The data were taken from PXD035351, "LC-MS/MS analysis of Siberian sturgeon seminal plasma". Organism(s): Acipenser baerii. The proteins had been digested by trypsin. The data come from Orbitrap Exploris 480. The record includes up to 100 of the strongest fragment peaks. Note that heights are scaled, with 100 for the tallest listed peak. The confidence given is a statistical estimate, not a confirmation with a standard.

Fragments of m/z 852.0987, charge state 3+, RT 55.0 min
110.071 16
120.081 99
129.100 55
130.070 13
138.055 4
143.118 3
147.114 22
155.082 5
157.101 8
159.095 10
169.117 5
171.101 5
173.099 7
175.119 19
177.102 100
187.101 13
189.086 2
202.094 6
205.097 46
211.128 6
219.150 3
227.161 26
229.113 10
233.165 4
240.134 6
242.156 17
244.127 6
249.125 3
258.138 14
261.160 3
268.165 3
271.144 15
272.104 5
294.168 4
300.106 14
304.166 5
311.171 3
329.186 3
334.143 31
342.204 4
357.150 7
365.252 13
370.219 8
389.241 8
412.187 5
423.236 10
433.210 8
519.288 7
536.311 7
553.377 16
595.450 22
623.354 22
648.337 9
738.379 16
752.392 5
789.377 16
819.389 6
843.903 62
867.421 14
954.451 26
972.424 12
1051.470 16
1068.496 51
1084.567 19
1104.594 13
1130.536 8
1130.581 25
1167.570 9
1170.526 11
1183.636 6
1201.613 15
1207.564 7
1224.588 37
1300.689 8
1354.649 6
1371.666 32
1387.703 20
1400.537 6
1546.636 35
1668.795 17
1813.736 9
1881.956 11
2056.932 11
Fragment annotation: 120.081 -> imm F, 175.119 -> y1, 233.165 -> b4-18^2+, 304.166 -> int. VFG, 423.236 -> y3, 519.288 -> y4-17, 623.354 -> y5, 738.379 -> y6, 867.421 -> y7, 954.451 -> y8, 1051.470 -> y9-17, 1068.496 -> y9, 1084.567 -> b10, 1167.570 -> y10, 1183.636 -> b11, 1207.564 -> y11-17, 1224.588 -> y11, 1371.666 -> y12
Rank 1: LKQIDVSN[Deamidated]GQVFGVNSEDSIFTR 80% or LKQIDVSNGQ[Deamidated]VFGVNSEDSIFTR 10% or LKQ[Deamidated]IDVSNGQVFGVNSEDSIFTR 5%
These differ only in where the modification sits.
Observed mass: 2553.274 Da